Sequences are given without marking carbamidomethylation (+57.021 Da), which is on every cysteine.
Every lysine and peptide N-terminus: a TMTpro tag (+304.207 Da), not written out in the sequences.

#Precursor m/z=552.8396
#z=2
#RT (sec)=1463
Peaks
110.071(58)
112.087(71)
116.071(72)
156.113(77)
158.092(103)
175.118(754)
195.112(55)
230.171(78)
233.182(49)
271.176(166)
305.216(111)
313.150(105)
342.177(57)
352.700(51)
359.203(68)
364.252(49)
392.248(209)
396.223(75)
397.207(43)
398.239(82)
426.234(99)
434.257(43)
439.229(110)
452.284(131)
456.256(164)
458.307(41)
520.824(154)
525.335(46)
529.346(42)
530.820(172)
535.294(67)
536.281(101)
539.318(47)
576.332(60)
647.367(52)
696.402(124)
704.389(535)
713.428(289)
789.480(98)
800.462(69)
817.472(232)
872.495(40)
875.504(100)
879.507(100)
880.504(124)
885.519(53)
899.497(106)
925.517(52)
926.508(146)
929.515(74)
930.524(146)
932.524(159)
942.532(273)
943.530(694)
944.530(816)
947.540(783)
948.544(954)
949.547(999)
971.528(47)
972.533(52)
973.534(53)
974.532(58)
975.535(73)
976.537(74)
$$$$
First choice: SPSAGILR
Confidence in the match: near certain, 99%
PTMs: only the fixed ones
Molecular formula: C42[13C]7H86N12[15N]2O14
Share of listed intensity explained: 29%
Bond coverage: 6 of 7
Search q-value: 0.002
From protein: Cell division cycle-associated protein 3 (CDCA3, Q99618)
Annotated peaks: 175.12 -> y_1 +R, 458.31 -> y_4 +GIL, 529.35 -> y_5 +A, 713.43 -> y_7 +PS, 392.25 -> b_1 +S, 576.33 -> b_3 +PS, 647.37 -> b_4 +A, 704.39 -> b_5 +G, 817.47 -> b_6 +I, 158.09 -> y_1-NH3, 271.18 -> y_2-NH3, 696.40 -> y_7-NH3, 364.25 -> a_1, 789.48 -> a_6, 313.15 -> int(PSAG), 426.23 -> int(PSAGI), 539.32 -> int(PSAGIL), 112.09 -> imm R-NH3, 305.22 -> intact tag

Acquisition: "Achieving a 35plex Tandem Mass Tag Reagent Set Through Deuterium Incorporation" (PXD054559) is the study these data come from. Source organism: Homo sapiens. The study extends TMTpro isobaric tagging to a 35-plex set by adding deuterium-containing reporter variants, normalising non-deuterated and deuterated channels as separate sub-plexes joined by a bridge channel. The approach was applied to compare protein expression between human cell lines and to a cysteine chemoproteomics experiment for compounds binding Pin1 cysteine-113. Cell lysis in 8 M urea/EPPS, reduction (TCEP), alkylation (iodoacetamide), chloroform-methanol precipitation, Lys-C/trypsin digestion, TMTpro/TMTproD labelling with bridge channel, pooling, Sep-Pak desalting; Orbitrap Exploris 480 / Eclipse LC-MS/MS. Conditions of this sample: material: cells. Digest: trypsin. Fragmentation technique: HCD.